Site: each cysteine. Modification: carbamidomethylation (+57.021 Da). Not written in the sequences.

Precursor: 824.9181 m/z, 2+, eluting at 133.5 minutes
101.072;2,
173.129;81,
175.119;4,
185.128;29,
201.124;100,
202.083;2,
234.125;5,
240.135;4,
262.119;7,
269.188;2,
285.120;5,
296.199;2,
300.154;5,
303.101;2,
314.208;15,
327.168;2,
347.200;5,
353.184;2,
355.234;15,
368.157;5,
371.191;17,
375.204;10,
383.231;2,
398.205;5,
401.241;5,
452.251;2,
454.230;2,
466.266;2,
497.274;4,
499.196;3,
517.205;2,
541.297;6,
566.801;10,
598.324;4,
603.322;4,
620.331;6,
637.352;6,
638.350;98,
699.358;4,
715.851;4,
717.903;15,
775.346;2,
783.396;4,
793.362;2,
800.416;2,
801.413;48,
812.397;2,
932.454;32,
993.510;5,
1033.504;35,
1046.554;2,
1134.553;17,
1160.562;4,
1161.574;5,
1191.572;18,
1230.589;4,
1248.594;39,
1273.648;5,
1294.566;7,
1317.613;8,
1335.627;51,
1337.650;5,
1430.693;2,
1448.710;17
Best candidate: LSISGTGTSTFQ[Deamidated]RHR (90%)
Modifications: deamidation on Q12; Calculated mass: 1647.8329 Da; Share of listed intensity explained: 53%; Protein: Unconventional myosin-XVI (MYO16, Q9Y6X6); Position in protein: 1763-1777; Species: Homo sapiens; Neutral mass: 1647.822 Da
Interpreted peaks:
| m/z | ion |
|---|---|
| 173.129 | a2 |
| 175.119 | y1 |
| 201.124 | b2 |
| 296.199 | b3-H2O |
| 314.208 | b3 |
| 383.231 | b4-H2O |
| 401.241 | b4 |
| 541.297 | b6-H2O |
| 598.324 | b7-H2O |
| 699.358 | b8-H2O |
| 715.851 | y13-H2O++ |
| 932.454 | y7 |
| 1033.504 | y8 |
| 1191.572 | y10 |
| 1230.589 | y11-H2O |
| 1248.594 | y11 |
| 1317.613 | y12-H2O |
| 1335.627 | y12 |
| 1337.650 | b13 |
| 1430.693 | y13-H2O |
| 1448.710 | y13 |

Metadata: The sample analysed here came from Homo sapiens. Proteolysis: trypsin. Fragment ions were generated by HCD.